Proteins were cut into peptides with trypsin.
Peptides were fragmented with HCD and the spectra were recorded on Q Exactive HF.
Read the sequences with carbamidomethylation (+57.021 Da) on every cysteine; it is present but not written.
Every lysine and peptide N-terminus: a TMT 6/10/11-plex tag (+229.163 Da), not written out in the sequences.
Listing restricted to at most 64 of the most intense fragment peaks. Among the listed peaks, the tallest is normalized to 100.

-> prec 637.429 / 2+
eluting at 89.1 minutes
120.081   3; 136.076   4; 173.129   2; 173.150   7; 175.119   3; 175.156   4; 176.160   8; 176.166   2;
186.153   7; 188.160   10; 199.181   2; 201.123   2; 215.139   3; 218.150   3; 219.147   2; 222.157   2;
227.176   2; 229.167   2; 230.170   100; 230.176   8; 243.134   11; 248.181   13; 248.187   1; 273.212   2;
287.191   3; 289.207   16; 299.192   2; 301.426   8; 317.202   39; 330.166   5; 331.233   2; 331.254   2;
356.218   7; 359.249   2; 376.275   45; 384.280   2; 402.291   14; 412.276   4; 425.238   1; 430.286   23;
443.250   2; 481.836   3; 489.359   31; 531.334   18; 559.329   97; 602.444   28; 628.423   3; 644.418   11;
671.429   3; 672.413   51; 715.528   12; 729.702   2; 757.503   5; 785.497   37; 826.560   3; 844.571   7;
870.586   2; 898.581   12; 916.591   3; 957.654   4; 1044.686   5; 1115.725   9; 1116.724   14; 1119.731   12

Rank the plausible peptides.
- SLEILLK - 0.99

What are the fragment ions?
199.181 → internal-IL-CO
215.139 → internal-LE-CO
227.176 → internal-IL
230.170 → cleaved tag
243.134 → internal-LE
289.207 → a1
317.202 → b1
356.218 → internal-LEI
359.249 → y1-NH3
376.275 → y1
402.291 → a2
412.276 → b2-H2O
430.286 → b2
489.359 → y2
531.334 → a3
559.329 → b3
602.444 → y3
628.423 → parent-H2O++
644.418 → a4
672.413 → b4
715.528 → y4
757.503 → a5
785.497 → b5
826.560 → y5-H2O
844.571 → y5
870.586 → a6
898.581 → b6
957.654 → y6

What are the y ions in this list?
y1, y2, y3, y4, y5 and y6.